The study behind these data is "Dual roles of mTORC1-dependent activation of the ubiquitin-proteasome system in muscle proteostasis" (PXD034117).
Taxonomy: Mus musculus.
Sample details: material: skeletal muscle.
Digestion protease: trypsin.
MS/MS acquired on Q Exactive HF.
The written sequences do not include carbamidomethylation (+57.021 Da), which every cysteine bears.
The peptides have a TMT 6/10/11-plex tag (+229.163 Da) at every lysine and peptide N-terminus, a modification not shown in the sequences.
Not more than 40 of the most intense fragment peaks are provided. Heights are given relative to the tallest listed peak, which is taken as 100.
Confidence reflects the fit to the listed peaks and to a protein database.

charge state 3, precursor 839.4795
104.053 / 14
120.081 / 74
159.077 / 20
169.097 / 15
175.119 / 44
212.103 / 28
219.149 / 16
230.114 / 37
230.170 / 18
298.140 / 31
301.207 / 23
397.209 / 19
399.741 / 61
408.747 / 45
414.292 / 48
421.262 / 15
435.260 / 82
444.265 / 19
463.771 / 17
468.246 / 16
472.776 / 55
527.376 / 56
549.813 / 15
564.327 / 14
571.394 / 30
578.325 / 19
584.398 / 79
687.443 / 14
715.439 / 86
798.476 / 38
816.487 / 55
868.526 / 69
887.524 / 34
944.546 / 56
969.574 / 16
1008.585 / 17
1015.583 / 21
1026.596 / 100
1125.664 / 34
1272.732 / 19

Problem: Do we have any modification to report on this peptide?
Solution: No, none to report.

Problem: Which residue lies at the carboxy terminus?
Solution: Arginine (R)

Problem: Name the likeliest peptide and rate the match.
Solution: ALIGMTAGATGAFVGTPAEVALIR, probability 99%

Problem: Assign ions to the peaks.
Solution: Imm-M 104.05 | Imm-F 120.08 | internal-TG 159.08 | internal-PA 169.10 | y1 175.12 | internal-TAG-H2O 212.10 | internal-TAG 230.11 | intact tag 230.17 | internal-PAE 298.14 | b1 301.21 | internal-PAEV 397.21 | b2 414.29 | internal-PAEVA 468.25 | b3 527.38 | y5 571.39 | b4 584.40 | a5 687.44 | b5 715.44 | b6-H2O 798.48 | b6 816.49 | y8 868.53 | b7 887.52 | b8 944.55 | y9 969.57 | y10-H2O 1008.59 | b9 1015.58 | y10 1026.60 | y11 1125.66 | y12 1272.73

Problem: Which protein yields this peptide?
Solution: Mitochondrial 2-oxoglutarate/malate carrier protein (Slc25a11, Q9CR62), residues 123 to 146.

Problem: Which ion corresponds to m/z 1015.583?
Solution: The ion b9 accounts for m/z 1015.583: the first 9 residues (ALIGMTAGA), charge 1+.